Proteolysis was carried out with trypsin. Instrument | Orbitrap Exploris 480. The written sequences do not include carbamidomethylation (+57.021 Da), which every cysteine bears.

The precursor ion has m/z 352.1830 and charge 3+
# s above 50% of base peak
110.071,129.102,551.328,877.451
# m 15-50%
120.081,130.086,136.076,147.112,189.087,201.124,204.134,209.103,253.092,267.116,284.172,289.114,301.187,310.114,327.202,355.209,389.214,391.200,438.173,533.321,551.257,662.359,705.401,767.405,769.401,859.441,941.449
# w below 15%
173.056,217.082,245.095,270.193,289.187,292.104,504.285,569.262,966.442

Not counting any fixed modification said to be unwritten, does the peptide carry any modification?
Yes - oxidation on M8.

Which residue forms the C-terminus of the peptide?
Lysine, written K.

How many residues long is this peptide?
Residue count: 9.

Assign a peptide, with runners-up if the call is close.
1. IGDHQLPM(+15.99)K - 99%

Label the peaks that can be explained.
110.071 = H immonium | 129.102 = y1-H2O | 130.086 = y1-NH3 | 147.112 = y1 | 310.114 = GDH internal | 327.202 = y3-CH4SO | 391.200 = y3 | 438.173 = GDHQ internal | 504.285 = y4 | 551.257 = b5 | 705.401 = y6-CH4SO | 769.401 = y6 | 877.451 = y8-CH4SO | 941.449 = y8

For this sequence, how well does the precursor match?
The expected m/z is 352.1832, making the error -0.5 ppm.

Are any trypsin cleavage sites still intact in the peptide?
No missed sites.

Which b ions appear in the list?
b5.